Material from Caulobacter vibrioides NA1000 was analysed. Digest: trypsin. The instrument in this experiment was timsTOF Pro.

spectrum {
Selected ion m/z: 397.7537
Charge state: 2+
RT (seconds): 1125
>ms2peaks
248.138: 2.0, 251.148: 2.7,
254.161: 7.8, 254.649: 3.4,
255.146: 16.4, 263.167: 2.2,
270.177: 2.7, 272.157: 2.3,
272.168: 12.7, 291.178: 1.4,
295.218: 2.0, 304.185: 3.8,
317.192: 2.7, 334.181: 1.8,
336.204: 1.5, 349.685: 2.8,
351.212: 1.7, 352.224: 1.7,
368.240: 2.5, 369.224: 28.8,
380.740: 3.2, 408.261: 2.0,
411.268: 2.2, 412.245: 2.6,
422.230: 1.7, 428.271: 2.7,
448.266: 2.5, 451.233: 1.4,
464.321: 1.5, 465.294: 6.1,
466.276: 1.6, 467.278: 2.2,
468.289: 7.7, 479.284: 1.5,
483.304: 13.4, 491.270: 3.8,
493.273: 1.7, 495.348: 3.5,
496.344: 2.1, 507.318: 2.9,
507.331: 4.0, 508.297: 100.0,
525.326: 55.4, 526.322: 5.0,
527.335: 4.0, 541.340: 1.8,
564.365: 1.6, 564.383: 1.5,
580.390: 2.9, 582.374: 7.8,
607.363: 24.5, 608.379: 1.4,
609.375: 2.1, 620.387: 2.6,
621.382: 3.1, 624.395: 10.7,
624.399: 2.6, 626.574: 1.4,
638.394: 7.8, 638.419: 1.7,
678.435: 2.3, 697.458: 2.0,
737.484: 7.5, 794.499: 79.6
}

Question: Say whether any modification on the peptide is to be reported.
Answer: Negative.

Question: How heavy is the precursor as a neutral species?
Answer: 793.493 Da [(m/z − 1.00728) × 2].

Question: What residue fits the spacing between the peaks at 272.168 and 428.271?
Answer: Subtraction gives 156.103, which matches the residue mass of arginine (R) (156.101).

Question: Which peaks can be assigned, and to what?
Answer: 272.168: y2, 428.271: y3, 525.326: y4, 263.167: y4(2+), 624.395: y5, 737.484: y6, 270.177: b3, 620.387: b6, 254.161: y2-18, 255.146: y2-17, 507.318: y4-18, 508.297: y4-17, 254.649: y4-17(2+), 607.363: y5-17, 304.185: y5-17(2+), 794.499: parent, 351.212: PRP internal

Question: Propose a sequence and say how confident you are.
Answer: GLVPRPR
How sure: confident, 99%

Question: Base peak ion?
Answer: At m/z 508.297 the ion is y4-17, which denotes the last 4 residues (PRPR), charge 1+ after loss of ammonia.

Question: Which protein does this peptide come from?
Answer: Membrane fusion protein (MFP) family protein (rsaE, A0A0H3C6E1), residues 205 to 211.

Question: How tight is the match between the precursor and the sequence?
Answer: The calculated value is m/z 397.7534, and the resulting error is +0.7 ppm.